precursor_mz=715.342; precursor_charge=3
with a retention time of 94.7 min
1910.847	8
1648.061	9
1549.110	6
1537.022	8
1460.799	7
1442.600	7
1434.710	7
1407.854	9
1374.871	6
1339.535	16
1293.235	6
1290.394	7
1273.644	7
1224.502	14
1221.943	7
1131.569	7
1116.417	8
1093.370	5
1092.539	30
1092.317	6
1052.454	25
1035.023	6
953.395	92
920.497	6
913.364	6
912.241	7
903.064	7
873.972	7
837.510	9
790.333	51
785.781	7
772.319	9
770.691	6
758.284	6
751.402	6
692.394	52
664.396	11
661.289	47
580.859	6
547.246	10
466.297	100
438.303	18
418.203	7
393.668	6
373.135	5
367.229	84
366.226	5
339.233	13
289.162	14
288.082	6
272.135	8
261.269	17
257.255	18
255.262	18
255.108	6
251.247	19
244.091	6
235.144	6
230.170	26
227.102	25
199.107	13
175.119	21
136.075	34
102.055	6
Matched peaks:
E immonium 102.055
Y immonium 136.075
y1 175.119
int(PE-CO) 199.107
int(PE) 227.102
tag ion 230.170
int(EN) 244.091
y2-NH3 272.135
int(DGD) 288.082
y2 289.162
a1 339.233
b1 367.229
int(ENE) 373.135
y3 418.203
a2 438.303
b2 466.297
y4 547.246
y5 661.289
a4 664.396
b4 692.394
y6-H2O 772.319
y6 790.333
b6 920.497
y7 953.395
y8 1052.454
y10 1224.502
y11 1339.535
Candidate: (+229.16)-HVPEIDGDVYENEENR
Match confidence: very high
Not ruled out: none found
Modified residues: a TMT 6/10/11-plex tag on the N-terminus
Explained intensity: 69%
Cleavages seen: 13 of 15
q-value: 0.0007

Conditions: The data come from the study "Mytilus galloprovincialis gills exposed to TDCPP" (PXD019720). The biological material was derived from Mytilus galloprovincialis. Sample conditions: run type: fraction series; material: gills; mixed conditions: control, solvent control (acetone) and TDCPP 10 µg/L at 7 and 28 days; extract: high pH reversed-phase peptide fraction; fraction: fraction 1. For digestion, trypsin was used. Recorded on LTQ Orbitrap Elite.